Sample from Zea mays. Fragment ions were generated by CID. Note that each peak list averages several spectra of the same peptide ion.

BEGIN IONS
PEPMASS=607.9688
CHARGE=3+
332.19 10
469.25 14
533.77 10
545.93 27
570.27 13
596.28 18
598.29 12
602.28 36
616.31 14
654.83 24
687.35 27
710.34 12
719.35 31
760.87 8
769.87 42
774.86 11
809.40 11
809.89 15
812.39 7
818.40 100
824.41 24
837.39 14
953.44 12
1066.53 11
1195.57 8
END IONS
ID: WPTELELEHAFHQGK [0.99]
PTMs: none
Elemental formula: C84H120N22O24
Intensity explained: 90%
Cleavages seen: 12 of 14
Residues whose order the peaks leave open: Q13-K15
Annotation:
* 332.19 = y3+
* 469.25 = y4+
* 616.31 = y5+
* 687.35 = y6+
* 824.41 = y7+
* 953.44 = y8+
* 1066.53 = y9+
* 533.77 = y9++
* 1195.57 = y10+
* 598.29 = y10++
* 654.83 = y11++
* 719.35 = y12++
* 769.87 = y13++
* 818.40 = y14++
* 545.93 = y14+++
* 710.34 = y12-H2O++
* 760.87 = y13-H2O++
* 809.40 = y14-H2O++
* 602.28 = precursor-NH3+++
* 570.27 = internal PTELE
* 809.89 = y14-H2O++ 13C